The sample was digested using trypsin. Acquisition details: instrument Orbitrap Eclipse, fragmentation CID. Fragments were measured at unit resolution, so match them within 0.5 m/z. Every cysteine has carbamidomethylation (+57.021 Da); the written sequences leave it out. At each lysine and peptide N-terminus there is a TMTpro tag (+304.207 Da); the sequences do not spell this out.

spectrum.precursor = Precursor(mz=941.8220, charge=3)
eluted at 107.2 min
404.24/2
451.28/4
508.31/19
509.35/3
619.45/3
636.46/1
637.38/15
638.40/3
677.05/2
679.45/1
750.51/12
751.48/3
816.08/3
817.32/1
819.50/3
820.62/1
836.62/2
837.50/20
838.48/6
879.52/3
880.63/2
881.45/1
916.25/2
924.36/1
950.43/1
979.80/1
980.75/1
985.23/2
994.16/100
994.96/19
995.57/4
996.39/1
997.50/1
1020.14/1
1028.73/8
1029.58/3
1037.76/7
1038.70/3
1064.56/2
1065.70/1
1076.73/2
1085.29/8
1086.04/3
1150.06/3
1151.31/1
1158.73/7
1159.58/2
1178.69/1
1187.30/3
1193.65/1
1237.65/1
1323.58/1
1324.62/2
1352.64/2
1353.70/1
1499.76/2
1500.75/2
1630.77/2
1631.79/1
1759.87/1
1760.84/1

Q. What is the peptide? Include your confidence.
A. {"VFQAENPFDFMENISLEGK": "99%"}

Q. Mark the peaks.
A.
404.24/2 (b1)
451.28/4 (y1)
508.31/19 (y2)
509.35/3 (y2 isotope)
619.45/3 (none)
636.46/1 (none)
637.38/15 (y3)
638.40/3 (y3 isotope)
677.05/2 (b9^2)
679.45/1 (b3)
750.51/12 (none)
751.48/3 (none)
816.08/3 (b11^2)
817.32/1 (none)
819.50/3 (y5-18)
820.62/1 (y5-18 isotope)
836.62/2 (none)
837.50/20 (y5)
838.48/6 (y5 isotope)
879.52/3 (b5)
880.63/2 (none)
881.45/1 (none)
916.25/2 (none)
924.36/1 (none)
950.43/1 (none)
979.80/1 (none)
980.75/1 (none)
985.23/2 (none)
994.16/100 (b14^2)
994.96/19 (none)
995.57/4 (none)
996.39/1 (none)
997.50/1 (none)
1020.14/1 (none)
1028.73/8 (b15-18^2 or y15-18^2)
1029.58/3 (none)
1037.76/7 (none)
1038.70/3 (none)
1064.56/2 (none)
1065.70/1 (none)
1076.73/2 (none)
1085.29/8 (b16-18^2)
1086.04/3 (none)
1150.06/3 (none)
1151.31/1 (none)
1158.73/7 (b17^2)
1159.58/2 (none)
1178.69/1 (none)
1187.30/3 (b18^2)
1193.65/1 (none)
1237.65/1 (b8)
1323.58/1 (none)
1324.62/2 (none)
1352.64/2 (b9)
1353.70/1 (b9 isotope)
1499.76/2 (b10)
1500.75/2 (b10 isotope)
1630.77/2 (b11)
1631.79/1 (b11 isotope)
1759.87/1 (b12)
1760.84/1 (b12 isotope)

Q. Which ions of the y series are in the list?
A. y1, y2, y3 and y5.

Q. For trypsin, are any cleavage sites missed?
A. None.

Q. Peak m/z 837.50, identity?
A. The peak at m/z 837.50 is the ion y5, which here means the last 5 residues (SLEGK), charge 1+.